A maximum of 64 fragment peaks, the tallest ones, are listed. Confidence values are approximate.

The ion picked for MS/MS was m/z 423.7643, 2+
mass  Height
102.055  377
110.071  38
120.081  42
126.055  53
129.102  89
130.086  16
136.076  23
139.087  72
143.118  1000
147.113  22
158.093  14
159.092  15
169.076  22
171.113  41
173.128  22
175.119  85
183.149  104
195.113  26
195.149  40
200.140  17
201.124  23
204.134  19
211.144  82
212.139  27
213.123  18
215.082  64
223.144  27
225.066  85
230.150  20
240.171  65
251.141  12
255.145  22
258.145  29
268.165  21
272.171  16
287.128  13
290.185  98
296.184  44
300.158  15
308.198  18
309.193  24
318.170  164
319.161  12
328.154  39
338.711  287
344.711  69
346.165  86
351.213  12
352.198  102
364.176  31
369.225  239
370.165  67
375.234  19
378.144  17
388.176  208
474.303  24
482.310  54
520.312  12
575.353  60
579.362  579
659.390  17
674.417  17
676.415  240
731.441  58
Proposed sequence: (+57.02)-LPPLPPR
Chance of being right: 85%
Other candidates: nothing close
Modified residues: carbamidomethylation on the N-terminus
Calculated monoisotopic mass: 845.5123 Da
Mass error: +2.0 ppm
Measured neutral mass: 845.514 Da
Order not fixed by the main ion series: none
Fragment annotation:
m/z 175.119: y1
m/z 272.171: y2
m/z 369.225: y3
m/z 482.310: y4
m/z 579.362: y5
m/z 290.185: y5++
m/z 676.415: y6
m/z 338.711: y6++
m/z 171.113: b1
m/z 268.165: b2
m/z 575.353: b5
m/z 158.093: y1-NH3
m/z 255.145: y2-NH3
m/z 351.213: y3-H2O
m/z 352.198: y3-NH3
m/z 659.390: y6-NH3
m/z 143.118: a1
m/z 240.171: a2
m/z 183.149: int. PL-CO
m/z 195.113: int. PP
m/z 211.144: int. PL
m/z 308.198: int. PPL

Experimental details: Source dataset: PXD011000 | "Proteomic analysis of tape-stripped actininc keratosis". Biological source: Homo sapiens. Sample details: material: skin stratum corneum (tape strip); clinical group: actinic keratosis lesion. Peptides were generated by digestion with trypsin. Instrument: Q Exactive (fragmentation by HCD).